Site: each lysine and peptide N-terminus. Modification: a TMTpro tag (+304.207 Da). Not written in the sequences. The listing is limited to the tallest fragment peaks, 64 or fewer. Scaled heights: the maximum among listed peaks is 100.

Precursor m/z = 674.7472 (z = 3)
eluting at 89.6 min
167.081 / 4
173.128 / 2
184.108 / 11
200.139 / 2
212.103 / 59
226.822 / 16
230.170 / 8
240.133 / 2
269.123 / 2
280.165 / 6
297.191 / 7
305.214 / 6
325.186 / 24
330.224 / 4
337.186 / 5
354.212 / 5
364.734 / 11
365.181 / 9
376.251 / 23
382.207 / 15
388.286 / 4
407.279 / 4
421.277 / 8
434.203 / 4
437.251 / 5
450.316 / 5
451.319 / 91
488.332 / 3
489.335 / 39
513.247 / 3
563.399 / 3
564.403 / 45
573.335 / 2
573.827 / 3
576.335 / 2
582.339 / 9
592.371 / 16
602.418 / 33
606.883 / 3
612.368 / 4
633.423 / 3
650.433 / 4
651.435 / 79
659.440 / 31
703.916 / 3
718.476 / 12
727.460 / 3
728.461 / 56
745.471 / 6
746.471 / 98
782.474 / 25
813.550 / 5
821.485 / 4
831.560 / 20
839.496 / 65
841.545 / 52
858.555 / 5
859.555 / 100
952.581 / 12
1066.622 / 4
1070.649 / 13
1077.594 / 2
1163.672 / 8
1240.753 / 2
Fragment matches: 451.319 = y1+, 564.403 = y2+, 651.435 = y3+, 782.474 = y4+, 839.496 = y5+, 952.581 = y6+, 1066.622 = y7+, 1163.672 = y8+, 582.339 = y8++, 376.251 = b1+, 489.335 = b2+, 602.418 = b3+, 659.440 = b4+, 746.471 = b5+, 859.555 = b6+, 1070.649 = b8+, 1240.753 = b10+, 633.423 = y3-H2O+, 821.485 = y5-H2O+, 573.335 = y8-H2O++, 573.827 = y8-NH3++, 728.461 = b5-H2O+, 841.545 = b6-H2O+, 718.476 = a5+, 831.560 = a6+, 184.108 = int. PN-CO, 212.103 = int. PN, 325.186 = int. LPN, 382.207 = int. PNLG, 513.247 = int. PNLGM, 305.214 = intact tag
Proposed peptides:
1. ALLGSLPNLGMSLK (99%)
Modified residues: only the fixed ones
Formula: C79[13C]14H162N18[15N]4O24S
Calculated mass: 2021.2204 Da
Precursor error: -0.3 ppm
Matched intensity: 84%
Bond coverage: 13 of 13
Source protein: Lipoprotein (Bd2371, Q6MKL7)
Protein's organism: Bdellovibrio bacteriovorus
Measured neutral mass: 2021.220 Da
Order not shown by the fragments: none

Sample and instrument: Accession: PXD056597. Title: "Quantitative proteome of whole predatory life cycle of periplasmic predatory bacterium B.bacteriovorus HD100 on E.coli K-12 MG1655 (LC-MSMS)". Material from Bdellovibrio bacteriovorus HD100 was analysed. Sample details: strain: HD100 and K-12 MG1655; material: cell pellet; genotype: wild type; medium: Ca/HEPES buffer. The enzyme used for digestion was trypsin. Note that the instrument was Orbitrap Fusion Lumos.